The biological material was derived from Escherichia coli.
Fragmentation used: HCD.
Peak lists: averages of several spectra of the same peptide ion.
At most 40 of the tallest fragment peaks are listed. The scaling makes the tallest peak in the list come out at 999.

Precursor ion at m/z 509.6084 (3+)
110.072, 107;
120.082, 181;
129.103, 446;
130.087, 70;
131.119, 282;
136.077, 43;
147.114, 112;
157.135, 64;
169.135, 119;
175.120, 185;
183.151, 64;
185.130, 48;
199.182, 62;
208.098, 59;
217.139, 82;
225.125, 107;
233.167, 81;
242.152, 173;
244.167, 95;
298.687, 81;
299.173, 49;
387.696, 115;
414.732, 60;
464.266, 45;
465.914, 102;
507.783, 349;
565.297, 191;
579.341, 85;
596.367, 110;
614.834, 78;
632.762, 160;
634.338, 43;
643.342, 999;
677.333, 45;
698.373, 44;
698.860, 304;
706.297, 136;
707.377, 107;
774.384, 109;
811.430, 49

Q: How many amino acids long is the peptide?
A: Peptide length = 14 residues.

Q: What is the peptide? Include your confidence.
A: LQGVDSVMTPPARR
Reliability: 99%

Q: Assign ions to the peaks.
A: {"175.120": "y1", "225.125": "b2-NH3", "242.152": "b2", "298.687": "y5²⁺", "299.173": "b3", "414.732": "y7²⁺", "464.266": "y8²⁺", "507.783": "y9²⁺", "565.297": "y10²⁺", "579.341": "y5-NH3", "596.367": "y5", "614.834": "y11²⁺", "634.338": "y12-H2O²⁺", "643.342": "y12²⁺", "698.373": "y13-H2O²⁺", "698.860": "y13-NH3²⁺", "707.377": "y13²⁺", "811.430": "y7-NH3"}

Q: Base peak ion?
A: At m/z 643.342: y12²⁺, corresponding to the last 12 residues (GVDSVMTPPARR), charge 2+.